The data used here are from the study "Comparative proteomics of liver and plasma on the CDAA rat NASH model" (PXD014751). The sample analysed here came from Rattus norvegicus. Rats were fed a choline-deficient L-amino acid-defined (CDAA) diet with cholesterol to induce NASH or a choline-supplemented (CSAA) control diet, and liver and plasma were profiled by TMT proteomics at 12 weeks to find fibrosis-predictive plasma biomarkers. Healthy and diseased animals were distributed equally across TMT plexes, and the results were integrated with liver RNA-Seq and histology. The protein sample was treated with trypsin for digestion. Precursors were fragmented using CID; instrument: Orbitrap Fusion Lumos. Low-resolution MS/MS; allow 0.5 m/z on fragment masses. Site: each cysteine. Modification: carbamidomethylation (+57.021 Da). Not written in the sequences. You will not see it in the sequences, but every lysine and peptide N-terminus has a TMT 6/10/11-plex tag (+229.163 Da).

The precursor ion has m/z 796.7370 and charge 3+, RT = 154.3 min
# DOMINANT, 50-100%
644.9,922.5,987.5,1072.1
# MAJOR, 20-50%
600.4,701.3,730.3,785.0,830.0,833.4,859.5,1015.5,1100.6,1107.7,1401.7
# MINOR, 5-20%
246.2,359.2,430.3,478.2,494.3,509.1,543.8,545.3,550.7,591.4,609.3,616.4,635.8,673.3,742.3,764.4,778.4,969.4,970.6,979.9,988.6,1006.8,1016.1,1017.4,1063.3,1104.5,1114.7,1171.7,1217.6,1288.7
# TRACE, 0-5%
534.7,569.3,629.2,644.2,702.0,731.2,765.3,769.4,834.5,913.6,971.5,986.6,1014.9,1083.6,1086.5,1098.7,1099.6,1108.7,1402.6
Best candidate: ISDQCPSSLAIQENAN(+0.98)ALAR, probability 85%; alternatively ISDQCPSSLAIQEN(+0.98)ANALAR, probability 5%
These differ only in where the modification sits.
Molecular formula: C96[13C]4H167N28[15N]O36S
Monoisotopic mass: 2387.1954 Da
Share of listed intensity explained: 79%
Cleavages seen: 13 of 19
Protein: Fructose-bisphosphate aldolase B (Aldob, P00884)
Precursor neutral mass: 2387.189 Da
Stretches of unproven order: I1-Q4, P6-S8, N16-A17
Peak annotations (best match): 246.2 y2, 359.2 y3, 545.3 y5, 616.4 y6, 730.3 y7, 859.5 y8, 987.5 y9, 494.3 y9 2+, 1100.6 y10, 550.7 y10 2+, 1171.7 y11, 778.4 y15 2+, 673.3 b4, 833.4 b5, 1104.5 b8, 1217.6 b9, 1288.7 b10, 644.9 b10 2+, 1401.7 b11, 701.3 b11 2+, 830.0 b13 2+, 1015.5 b17 2+, 1072.1 b18 2+, 1107.7 b19 2+, 1083.6 y10-NH3, 769.4 y15-H2O 2+, 1086.5 b8-H2O, 635.8 b10-H2O 2+, 1063.3 b18-H2O 2+, 1098.7 b19-H2O 2+, 430.3 y4 or b2, 922.5 y17 2+ or b15 2+, 979.9 y18 2+ or b16 2+, 731.2 y7 13C, 834.5 b5 13C, 988.6 y9 13C, 1402.6 b11 13C